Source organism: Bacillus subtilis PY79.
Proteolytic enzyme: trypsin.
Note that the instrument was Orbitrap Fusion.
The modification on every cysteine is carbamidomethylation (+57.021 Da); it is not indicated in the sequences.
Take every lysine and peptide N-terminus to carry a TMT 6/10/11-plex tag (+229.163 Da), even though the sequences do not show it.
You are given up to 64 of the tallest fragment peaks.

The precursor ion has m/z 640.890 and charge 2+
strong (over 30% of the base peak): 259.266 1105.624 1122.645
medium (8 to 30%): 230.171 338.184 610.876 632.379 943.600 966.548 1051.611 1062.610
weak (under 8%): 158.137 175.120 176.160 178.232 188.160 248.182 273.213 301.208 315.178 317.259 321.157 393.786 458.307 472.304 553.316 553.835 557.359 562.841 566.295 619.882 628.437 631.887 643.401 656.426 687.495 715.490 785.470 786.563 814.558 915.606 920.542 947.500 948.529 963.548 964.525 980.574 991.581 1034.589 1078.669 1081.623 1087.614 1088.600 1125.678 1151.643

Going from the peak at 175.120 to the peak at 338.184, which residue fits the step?
Spacing 163.064 -> tyrosine (Y), residue mass 163.063.

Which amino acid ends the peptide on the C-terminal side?
R, that is, arginine.

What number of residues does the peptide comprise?
Residue count: 7.

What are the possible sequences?
AGKVEYR (0.99)

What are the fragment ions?
y2 (338.184); precursor-NH3^2+ (632.379); b5 (943.600); tag ion (230.171); y1 (175.120); b5^2+ (472.304); a5 (915.606); b3 (715.490); b4 (814.558); y6 (980.574); a3 (687.495); a4 (786.563); a1 (273.213); b1 (301.208); b6^2+ (553.835); y6-NH3 (963.548); y2-NH3 (321.157); precursor-H2O^2+ (631.887); y4 (566.295); int(GKVE) (643.401)

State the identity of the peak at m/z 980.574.
The peak at m/z 980.574 is assigned to y6, which represents the last 6 residues (GKVEYR), charge 1+.

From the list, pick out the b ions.
b1, b3, b4, b5 and b6.

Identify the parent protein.
Large ribosomal subunit protein uL1 (rplA, Q06797), residues 158 to 164.